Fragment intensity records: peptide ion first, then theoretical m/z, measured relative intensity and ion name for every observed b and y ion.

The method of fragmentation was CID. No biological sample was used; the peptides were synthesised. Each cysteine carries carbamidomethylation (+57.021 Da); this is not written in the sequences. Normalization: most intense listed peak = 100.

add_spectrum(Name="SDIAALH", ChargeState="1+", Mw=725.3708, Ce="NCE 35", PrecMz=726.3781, ms2={269.161: (26, "y2"), 316.150: (7, "b3"), 340.198: (14, "y3"), 387.187: (16, "b4"), 411.235: (16, "y4"), 458.225: (100, "b5"), 524.319: (88, "y5"), 571.309: (99, "b6"), 639.346: (1, "y6")})

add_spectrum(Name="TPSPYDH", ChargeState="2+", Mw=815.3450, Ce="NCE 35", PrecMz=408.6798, ms2={156.077: (10, "y1"), 199.108: (69, "b2"), 266.114: (12, "y4++"), 271.104: (4, "y2"), 286.140: (14, "b3"), 309.630: (72, "y5++"), 358.156: (100, "y6++"), 383.193: (2, "b4"), 434.167: (10, "y3"), 531.220: (53, "y4"), 546.256: (12, "b5"), 618.252: (85, "y5"), 661.283: (11, "b6"), 715.305: (6, "y6")})

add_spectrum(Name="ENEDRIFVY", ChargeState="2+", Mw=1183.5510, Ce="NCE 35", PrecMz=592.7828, ms2={182.081: (25, "y1"), 244.093: (2, "b2"), 281.150: (23, "y2"), 373.135: (2, "b3"), 406.719: (1, "y6++"), 428.218: (9, "y3"), 452.712: (9, "b7++"), 471.240: (2, "y7++"), 488.162: (24, "b4"), 502.246: (100, "b8++"), 528.261: (3, "y8++"), 541.302: (4, "y4"), 644.263: (4, "b5"), 697.403: (1, "y5"), 757.348: (11, "b6"), 812.430: (4, "y6"), 904.416: (30, "b7"), 941.473: (4, "y7"), 1003.484: (48, "b8")})

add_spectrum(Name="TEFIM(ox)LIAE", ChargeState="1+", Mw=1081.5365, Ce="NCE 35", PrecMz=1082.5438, ms2={592.301: (3, "y5"), 638.285: (5, "b5"), 705.385: (6, "y6"), 751.370: (40, "b6"), 852.454: (5, "y7"), 864.454: (100, "b7"), 935.491: (56, "b8")})

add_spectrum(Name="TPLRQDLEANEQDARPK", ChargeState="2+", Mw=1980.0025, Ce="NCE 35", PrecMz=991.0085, ms2={468.293: (5, "b4"), 471.304: (77, "y4"), 569.796: (2, "b10++"), 586.331: (5, "y5"), 596.352: (7, "b5"), 634.318: (9, "b11++"), 693.336: (2, "y12++"), 698.347: (14, "b12++"), 711.378: (51, "b6"), 714.389: (9, "y6"), 755.860: (2, "b13++"), 791.379: (7, "b14++"), 824.462: (5, "b7"), 835.416: (7, "y14++"), 843.432: (5, "y7"), 869.429: (47, "b15++"), 891.958: (9, "y15++"), 917.956: (16, "b16++"), 940.485: (2, "y16++"), 953.505: (21, "b8"), 957.475: (5, "y8"), 1028.512: (26, "y9"), 1138.585: (5, "b10"), 1267.628: (9, "b11"), 1270.639: (51, "y11"), 1385.666: (5, "y12"), 1395.686: (2, "b12"), 1510.713: (100, "b13"), 1513.724: (2, "y13")})